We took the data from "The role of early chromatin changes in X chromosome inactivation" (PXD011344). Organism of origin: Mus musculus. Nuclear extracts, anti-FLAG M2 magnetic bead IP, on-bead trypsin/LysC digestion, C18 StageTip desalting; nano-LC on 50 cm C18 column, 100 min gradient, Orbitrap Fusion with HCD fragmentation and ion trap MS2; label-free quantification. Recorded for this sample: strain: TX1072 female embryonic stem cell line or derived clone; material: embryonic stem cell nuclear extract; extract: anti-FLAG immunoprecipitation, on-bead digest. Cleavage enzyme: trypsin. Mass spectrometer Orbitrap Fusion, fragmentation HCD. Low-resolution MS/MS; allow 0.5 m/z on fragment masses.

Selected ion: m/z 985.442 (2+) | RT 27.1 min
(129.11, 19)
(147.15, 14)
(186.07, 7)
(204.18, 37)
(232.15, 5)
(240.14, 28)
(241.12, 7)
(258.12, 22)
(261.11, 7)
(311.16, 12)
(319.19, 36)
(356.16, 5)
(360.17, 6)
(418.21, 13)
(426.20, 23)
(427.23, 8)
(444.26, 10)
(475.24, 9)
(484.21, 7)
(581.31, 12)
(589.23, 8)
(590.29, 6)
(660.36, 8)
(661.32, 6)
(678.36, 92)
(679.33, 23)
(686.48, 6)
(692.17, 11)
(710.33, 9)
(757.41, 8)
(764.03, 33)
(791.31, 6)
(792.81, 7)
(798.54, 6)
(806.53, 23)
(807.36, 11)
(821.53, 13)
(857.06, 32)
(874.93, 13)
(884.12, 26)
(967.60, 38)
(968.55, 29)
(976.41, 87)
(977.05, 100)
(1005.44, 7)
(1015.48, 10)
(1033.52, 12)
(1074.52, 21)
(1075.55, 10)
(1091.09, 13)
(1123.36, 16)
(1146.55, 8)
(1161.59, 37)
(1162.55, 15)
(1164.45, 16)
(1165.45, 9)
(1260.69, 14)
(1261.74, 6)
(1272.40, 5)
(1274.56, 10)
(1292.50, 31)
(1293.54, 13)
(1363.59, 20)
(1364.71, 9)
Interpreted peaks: 678.36 = y6 | 976.41 = parent-H2O(2+) | 204.18 = y2 | 1161.59 = y10 | 319.19 = y3 | 764.03 = y13(2+) | 857.06 = y15(2+) | 1292.50 = b11 | 240.14 = b2-H2O | 884.12 = b15(2+) | 679.33 = y6 13C | 806.53 = y7 | 426.20 = b4-H2O | 258.12 = b2 | 1074.52 = y9 | 1363.59 = y12 | 129.11 = y1-H2O | 1164.45 = b10 | 1162.55 = y10 13C | 147.15 = y1 | 1260.69 = y11 | 1293.54 = b11 13C | 821.53 = y14(2+) | 418.21 = y4 | 311.16 = b3-H2O | 1033.52 = b9 | 581.31 = y5 | 807.36 = y7 13C | 692.17 = b6-H2O | 444.26 = b4 | 1075.55 = y9 13C | 1015.48 = b9-H2O | 1274.56 = b11-H2O | 710.33 = b6 | 1165.45 = b10 13C | 1364.71 = y12 13C | 589.23 = b5-H2O | 1146.55 = b10-H2O | 660.36 = y6-H2O | 186.07 = y2-H2O | 1005.44 = a9 | 1261.74 = y11 13C | 791.31 = b7-H2O
Best match: EQADYCVSHMKPYVDGK (very high)
Modified residues: none
Matched intensity: 74%
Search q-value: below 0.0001
Organism: Mus musculus
Precursor neutral mass: 1968.869 Da